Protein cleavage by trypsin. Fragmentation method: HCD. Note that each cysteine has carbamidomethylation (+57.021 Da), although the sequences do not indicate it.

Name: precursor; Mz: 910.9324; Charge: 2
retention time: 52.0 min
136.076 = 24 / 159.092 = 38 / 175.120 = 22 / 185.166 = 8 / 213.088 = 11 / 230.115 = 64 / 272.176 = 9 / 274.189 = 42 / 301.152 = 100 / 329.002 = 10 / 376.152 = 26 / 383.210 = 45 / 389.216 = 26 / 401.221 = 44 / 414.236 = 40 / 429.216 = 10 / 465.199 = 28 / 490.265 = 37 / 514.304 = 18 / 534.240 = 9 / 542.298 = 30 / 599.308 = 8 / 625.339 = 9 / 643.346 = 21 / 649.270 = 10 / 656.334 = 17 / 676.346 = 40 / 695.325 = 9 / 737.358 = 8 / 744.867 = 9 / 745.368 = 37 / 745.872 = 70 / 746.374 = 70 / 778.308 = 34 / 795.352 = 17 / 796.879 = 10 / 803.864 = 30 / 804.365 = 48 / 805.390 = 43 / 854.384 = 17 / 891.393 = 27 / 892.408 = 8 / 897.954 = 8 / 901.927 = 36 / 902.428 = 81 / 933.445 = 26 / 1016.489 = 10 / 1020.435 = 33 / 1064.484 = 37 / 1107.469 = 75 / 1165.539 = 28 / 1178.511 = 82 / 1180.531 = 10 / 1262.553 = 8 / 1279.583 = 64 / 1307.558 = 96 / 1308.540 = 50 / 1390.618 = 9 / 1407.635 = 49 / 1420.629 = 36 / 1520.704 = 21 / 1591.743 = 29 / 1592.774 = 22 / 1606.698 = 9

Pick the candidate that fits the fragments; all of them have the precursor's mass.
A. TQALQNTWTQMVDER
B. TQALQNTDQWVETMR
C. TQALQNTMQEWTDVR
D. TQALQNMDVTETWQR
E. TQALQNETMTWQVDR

The answer is C. Matched b and y ion counts: 12 for A, 12 for B, 19 for C, 11 for D and 12 for E.

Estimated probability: 0.99
Fragment annotation: 175.120: y(1), 274.189: y(2), 389.216: y(3), 490.265: y(4), 676.346: y(5), 805.390: y(6), 933.445: y(7), 1064.484: y(8), 1165.539: y(9), 1279.583: y(10), 1407.635: y(11), 1520.704: y(12), 1591.743: y(13), 230.115: b(2), 301.152: b(3), 414.236: b(4), 542.298: b(5), 656.334: b(6), 1016.489: b(9), 1262.553: y(10)-NH3, 1390.618: y(11)-NH3, 695.325: y(11)-H2O²⁺, 213.088: b(2)-NH3, 514.304: a(5), 901.927: prec-H2O²⁺, 902.428: prec-NH3²⁺, 159.092: immonium W